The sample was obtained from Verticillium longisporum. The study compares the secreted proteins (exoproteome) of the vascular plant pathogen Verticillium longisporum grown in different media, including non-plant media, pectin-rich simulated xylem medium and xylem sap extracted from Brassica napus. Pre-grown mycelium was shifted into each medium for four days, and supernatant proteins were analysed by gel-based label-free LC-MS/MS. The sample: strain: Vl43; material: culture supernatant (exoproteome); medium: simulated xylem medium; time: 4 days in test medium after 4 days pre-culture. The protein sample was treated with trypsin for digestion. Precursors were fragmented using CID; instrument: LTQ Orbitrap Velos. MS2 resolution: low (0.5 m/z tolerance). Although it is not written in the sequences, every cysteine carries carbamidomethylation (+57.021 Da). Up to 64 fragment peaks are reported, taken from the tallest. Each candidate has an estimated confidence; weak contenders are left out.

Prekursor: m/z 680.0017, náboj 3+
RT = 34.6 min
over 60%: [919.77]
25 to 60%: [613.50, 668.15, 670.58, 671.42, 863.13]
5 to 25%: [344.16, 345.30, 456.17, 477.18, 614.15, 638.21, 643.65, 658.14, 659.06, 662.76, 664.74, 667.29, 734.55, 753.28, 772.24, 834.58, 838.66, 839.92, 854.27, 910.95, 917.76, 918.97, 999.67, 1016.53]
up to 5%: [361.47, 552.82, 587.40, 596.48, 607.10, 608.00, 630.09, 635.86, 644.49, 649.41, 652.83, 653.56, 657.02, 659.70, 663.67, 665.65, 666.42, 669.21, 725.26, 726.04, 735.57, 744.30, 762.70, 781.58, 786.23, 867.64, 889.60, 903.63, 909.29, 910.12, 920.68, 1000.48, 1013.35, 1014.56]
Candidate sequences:
1. SIIGYQTHGM[Oxidation]SIGSLGSDAK - 99%
Formula: C86H140N24O31S; Monoisotopic mass: 2036.9837 Da; Order not fixed by the main ion series: S1-I2, Y5-I12, G13-L15, G16-K20
Annotation:
| m/z | ion |
|---|---|
| 477.18 | y5 |
| 613.50 | y18+++ |
| 734.55 | y8 |
| 735.57 | y8 iso1 |
| 834.58 | y16++ |
| 863.13 | y17++ |
| 919.77 | y18++ |